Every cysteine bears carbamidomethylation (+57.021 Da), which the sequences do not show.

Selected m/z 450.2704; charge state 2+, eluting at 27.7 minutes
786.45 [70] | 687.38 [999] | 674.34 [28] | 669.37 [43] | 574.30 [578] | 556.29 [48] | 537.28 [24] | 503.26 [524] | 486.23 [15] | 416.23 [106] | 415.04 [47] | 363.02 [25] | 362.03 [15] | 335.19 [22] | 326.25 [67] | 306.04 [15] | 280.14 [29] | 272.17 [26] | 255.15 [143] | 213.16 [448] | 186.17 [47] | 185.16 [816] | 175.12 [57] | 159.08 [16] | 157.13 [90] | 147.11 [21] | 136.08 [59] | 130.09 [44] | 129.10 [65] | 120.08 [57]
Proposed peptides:
  LVLASGSPR (confidence 99%)
Modifications: none; Explained intensity: 70%; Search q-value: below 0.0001; Precursor neutral mass: 898.526 Da; Order taken from the database: G6-S7
Assignments: 175.12 y1, 272.17 y2, 416.23 y4, 503.26 y5, 574.30 y6, 687.38 y7, 786.45 y8, 213.16 b2, 326.25 b3, 255.15 y2-NH3, 486.23 y5-NH3, 556.29 y6-H2O, 669.37 y7-H2O, 335.19 y7-H2O++, 159.08 int. AS

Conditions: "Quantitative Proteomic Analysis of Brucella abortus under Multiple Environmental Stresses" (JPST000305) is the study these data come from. The sample originates from Brucella abortus. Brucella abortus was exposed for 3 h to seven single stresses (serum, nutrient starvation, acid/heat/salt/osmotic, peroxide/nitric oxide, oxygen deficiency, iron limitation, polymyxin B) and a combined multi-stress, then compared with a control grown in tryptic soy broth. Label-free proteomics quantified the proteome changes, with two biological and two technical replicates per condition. Experimental condition: strain: 104-M; material: cells. The protease here was trypsin. What were the spectra measured on? Q Exactive.